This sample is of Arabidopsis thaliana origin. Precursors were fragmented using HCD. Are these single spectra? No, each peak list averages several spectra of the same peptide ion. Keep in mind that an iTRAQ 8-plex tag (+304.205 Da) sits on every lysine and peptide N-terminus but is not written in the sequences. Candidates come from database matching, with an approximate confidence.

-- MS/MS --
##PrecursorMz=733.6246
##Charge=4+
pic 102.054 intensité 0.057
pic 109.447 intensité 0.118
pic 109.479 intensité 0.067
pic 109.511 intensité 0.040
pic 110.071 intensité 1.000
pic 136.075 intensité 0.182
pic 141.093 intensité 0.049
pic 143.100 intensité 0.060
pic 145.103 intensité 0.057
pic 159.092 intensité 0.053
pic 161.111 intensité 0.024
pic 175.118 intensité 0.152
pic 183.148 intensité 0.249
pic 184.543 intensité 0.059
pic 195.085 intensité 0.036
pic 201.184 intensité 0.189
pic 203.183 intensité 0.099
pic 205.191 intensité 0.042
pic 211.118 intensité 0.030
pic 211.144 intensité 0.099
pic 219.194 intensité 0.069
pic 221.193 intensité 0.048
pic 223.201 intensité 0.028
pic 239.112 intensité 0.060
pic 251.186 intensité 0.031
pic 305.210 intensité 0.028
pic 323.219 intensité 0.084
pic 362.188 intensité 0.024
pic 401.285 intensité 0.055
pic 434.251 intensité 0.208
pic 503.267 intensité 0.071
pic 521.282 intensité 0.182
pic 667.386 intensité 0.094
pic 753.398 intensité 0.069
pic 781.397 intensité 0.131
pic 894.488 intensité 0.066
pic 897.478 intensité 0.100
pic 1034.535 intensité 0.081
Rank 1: ESPYLTHPIFNMYHTEHELLR - probable, 90%
Modifications: only the fixed ones
Formula: C127[13C]7H199N34[15N]O37S
Backbone bonds with an ion: 9 of 20
Explained peaks:
immonium E: 102.05
immonium H: 110.07
immonium Y: 136.08
y1: 175.12
internal PI-CO: 183.15
internal TH-CO: 211.12
internal PI: 211.14
internal TH: 239.11
tag ion: 305.21
y3: 401.29
b1: 434.25
b2-H2O: 503.27
b2: 521.28
y5: 667.39
a4: 753.40
b4: 781.40
b5: 894.49
y7: 897.48
y8: 1034.54